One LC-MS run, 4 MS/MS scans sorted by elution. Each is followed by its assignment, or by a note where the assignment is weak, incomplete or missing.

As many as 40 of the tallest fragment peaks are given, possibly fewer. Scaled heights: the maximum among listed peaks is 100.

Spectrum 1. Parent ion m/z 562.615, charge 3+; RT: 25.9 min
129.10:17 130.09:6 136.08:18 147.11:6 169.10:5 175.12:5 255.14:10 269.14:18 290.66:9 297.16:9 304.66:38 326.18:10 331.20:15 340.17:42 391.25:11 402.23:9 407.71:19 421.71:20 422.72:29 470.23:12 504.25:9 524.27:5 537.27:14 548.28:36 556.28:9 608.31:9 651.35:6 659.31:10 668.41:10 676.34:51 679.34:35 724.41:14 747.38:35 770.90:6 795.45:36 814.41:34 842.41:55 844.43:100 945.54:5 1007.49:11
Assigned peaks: 175.12 (y1 +R), 548.28 (y5), 676.34 (y6 +Q), 747.38 (y7 +A), 844.43 (y8 +P), 422.72 (y8²⁺), 1007.49 (y9 +Y), 504.25 (y9²⁺), 537.27 (b4), 269.14 (b4²⁺), 608.31 (b5 +A), 304.66 (b5²⁺), 679.34 (b6 +A), 340.17 (b6²⁺), 842.41 (b7 +Y), 421.71 (b7²⁺), 470.23 (b8²⁺ +P), 659.31 (y6-NH3), 651.35 (a6), 814.41 (a7), 169.10 (internal PA), 297.16 (internal PAQ), 136.08 (immonium Y)
First choice: GRWHAAYPAQAQSSR
Estimated confidence: confident
Runners-up: none found
Modified residues: none
Chemical formula: C73H108N26O21
Source protein: Zinc finger protein 445 (ZNF445, P59923)
Taxon: Homo sapiens

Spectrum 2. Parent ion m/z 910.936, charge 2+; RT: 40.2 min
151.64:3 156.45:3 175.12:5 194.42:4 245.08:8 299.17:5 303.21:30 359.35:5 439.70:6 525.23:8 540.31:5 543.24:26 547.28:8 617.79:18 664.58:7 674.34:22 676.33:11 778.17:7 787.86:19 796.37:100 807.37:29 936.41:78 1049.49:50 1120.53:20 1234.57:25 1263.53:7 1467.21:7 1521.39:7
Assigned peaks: 175.12 (y1 +R), 303.21 (y2 +K), 547.28 (y4 +ED), 676.33 (y5 +E), 807.37 (y6 +M), 936.41 (y7 +E), 1049.49 (y8 +I), 1120.53 (y9 +A), 1234.57 (y10 +N), 617.79 (y10²⁺), 674.34 (y11²⁺ +I), 796.37 (y13²⁺ +ED), 787.86 (y13-NH3²⁺), 245.08 (internal ED), 299.17 (internal INA)
First choice: TKEDINAIEMEEDKR
Estimated confidence: confident
Runners-up: none found
Modified residues: none
Chemical formula: C74H125N21O30S
Source protein: RNA-binding protein 25 (RBM25, P49756)
Taxon: Homo sapiens

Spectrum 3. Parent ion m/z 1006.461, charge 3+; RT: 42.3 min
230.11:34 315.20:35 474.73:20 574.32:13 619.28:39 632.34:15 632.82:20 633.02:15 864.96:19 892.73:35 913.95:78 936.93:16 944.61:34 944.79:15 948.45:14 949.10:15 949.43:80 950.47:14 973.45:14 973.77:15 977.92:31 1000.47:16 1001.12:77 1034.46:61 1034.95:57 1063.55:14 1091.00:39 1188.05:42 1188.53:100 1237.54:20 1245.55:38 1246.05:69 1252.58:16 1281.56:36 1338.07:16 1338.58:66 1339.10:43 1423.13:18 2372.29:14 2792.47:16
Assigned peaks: 948.45 (y8), 474.73 (y8²⁺), 1237.54 (y11 +SSD), 619.28 (y11²⁺), 977.92 (y18²⁺), 1034.46 (y19²⁺ +I), 1091.00 (y20²⁺ +L), 1188.05 (y22²⁺ +GH), 1245.55 (y23²⁺ +D), 1338.07 (y25²⁺ +NA), 1423.13 (y27²⁺ +GI), 949.10 (y27³⁺), 230.11 (b3 +TAG), 950.47 (b10), 1063.55 (b11 +I), 1000.47 (parent-H2O³⁺), 1246.05 (y23²⁺+i)
First choice: TAGINADGHLINTGQAMDSSDNSERTGER
Estimated confidence: fairly confident
Runners-up: none found
Modified residues: none
Chemical formula: C118H193N41O50S
Source protein: Transcription factor Sp3 (SP3, Q02447)
Taxon: Homo sapiens

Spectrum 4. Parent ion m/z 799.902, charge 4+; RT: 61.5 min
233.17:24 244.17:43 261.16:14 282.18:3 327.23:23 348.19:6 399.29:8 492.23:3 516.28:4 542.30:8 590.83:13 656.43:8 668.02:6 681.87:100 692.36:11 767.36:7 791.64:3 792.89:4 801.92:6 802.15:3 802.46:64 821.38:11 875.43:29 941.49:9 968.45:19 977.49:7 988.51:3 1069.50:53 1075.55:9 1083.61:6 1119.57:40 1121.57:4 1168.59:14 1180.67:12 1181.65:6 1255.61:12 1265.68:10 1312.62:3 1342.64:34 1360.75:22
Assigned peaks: 492.23 (y4), 692.36 (y6 +TV), 821.38 (y7 +E), 968.45 (y8 +F), 1069.50 (y9 +T), 1168.59 (y10 +V), 1255.61 (y11 +S), 1342.64 (y12 +S), 792.89 (y14-H2O²⁺), 348.19 (internal LFS)
First choice: TYRPEFLPQVFSKLFSSVTFETVEESK selected as M+1
Estimated confidence: tentative
Runners-up: TYRPEFLPQ(deam)VFSKLFSSVTFETVEESK, tentative
Source protein: Exportin-5 (XPO5, Q9HAV4)
Taxon: Homo sapiens

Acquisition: Origin (species): Homo sapiens. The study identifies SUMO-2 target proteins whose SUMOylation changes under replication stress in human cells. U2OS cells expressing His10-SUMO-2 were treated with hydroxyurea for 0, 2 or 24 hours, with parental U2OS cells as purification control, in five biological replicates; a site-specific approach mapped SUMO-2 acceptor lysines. Sample details: strain: U2OS; treatment: hydroxyurea; time: 24 h; extract: His10-SUMO-2 conjugate purification (denaturing). Precursors were fragmented using HCD.